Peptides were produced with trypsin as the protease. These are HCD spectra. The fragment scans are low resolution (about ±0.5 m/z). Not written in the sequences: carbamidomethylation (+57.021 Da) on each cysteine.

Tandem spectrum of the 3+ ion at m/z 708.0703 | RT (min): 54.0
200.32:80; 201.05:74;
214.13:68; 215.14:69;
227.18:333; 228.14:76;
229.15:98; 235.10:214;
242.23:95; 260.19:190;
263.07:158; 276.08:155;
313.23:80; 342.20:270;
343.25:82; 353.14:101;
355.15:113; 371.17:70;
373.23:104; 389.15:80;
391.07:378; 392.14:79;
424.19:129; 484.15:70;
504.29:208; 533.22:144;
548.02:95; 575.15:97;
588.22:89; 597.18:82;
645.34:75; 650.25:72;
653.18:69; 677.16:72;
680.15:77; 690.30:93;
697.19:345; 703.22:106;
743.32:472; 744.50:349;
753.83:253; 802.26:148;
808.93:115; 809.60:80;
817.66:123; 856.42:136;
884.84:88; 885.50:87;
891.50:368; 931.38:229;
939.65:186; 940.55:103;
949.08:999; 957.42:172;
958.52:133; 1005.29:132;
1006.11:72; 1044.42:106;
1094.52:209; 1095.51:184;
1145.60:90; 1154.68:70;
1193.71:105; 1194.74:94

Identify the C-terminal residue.
Lysine, i.e. K.

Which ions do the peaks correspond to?
- 260.19: y2
- 389.15: y3
- 533.22: y5
- 743.32: y7
- 856.42: y8
- 957.42: y9
- 1094.52: y10
- 548.02: y10^2+
- 1193.71: y11
- 597.18: y11^2+
- 697.19: y13^2+
- 753.83: y14^2+
- 817.66: y15^2+
- 1005.29: y18^2+
- 227.18: b2
- 342.20: b3
- 690.30: b12^2+
- 371.17: y3-H2O
- 958.52: y9 M+1
- 1095.51: y10 M+1
- 1194.74: y11 M+1

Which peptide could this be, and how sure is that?
IIDFQIAQVHTLPLGSELK
Assignment confidence: 0.99

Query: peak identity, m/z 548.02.
At m/z 548.02 the ion is y10^2+, which denotes the last 10 residues (HTLPLGSELK), charge 2+.

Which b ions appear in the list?
b2, b3 and b12.

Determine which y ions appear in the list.
y2, y3, y5, y7, y8, y9, y10, y11, y13, y14, y15 and y18.